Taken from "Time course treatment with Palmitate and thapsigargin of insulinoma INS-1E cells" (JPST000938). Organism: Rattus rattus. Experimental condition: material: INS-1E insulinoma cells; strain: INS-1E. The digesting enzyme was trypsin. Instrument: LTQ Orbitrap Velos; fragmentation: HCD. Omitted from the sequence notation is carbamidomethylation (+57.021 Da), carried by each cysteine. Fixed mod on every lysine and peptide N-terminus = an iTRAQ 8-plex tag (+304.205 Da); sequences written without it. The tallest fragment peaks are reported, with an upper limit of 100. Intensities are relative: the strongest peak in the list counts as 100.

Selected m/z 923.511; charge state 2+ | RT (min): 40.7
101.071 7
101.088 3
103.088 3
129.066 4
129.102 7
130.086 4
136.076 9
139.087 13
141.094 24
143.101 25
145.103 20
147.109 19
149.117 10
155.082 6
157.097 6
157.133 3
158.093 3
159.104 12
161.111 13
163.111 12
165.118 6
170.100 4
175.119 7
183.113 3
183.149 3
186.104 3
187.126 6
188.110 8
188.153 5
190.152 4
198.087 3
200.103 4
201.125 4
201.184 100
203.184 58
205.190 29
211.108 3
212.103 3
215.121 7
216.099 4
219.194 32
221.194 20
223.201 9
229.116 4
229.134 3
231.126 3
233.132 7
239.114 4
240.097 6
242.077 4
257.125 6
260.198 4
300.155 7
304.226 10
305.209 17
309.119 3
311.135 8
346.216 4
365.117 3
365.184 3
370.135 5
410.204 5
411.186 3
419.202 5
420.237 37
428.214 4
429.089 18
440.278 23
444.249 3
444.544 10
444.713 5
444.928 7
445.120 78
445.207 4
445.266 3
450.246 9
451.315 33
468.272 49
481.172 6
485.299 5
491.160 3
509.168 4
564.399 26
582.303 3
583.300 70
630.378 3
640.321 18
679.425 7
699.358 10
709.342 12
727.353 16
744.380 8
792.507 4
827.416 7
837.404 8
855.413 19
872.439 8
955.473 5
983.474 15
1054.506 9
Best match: YDGSQQALDLK - 0.99
Mods: only the fixed ones; Chemical formula: C67[13C]14H132N20[15N]2O26; Calculated mass: 1845.0094 Da; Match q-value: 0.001; Residues whose order the peaks leave open: none
Fragment assignments: 451.315 y1 +K | 564.399 y2 +L | 679.425 y3 +D | 792.507 y4 +L | 468.272 b1 +Y | 583.300 b2 +D | 640.321 b3 +G | 727.353 b4 +S | 855.413 b5 +Q | 983.474 b6 +Q | 1054.506 b7 +A | 709.342 b4-H2O | 837.404 b5-H2O | 440.278 a1 | 699.358 a4 | 827.416 a5 | 955.473 a6 | 300.155 ALD internal | 428.214 QALD internal | 101.071 imm(Q) | 136.076 imm(Y) | 305.209 whole tag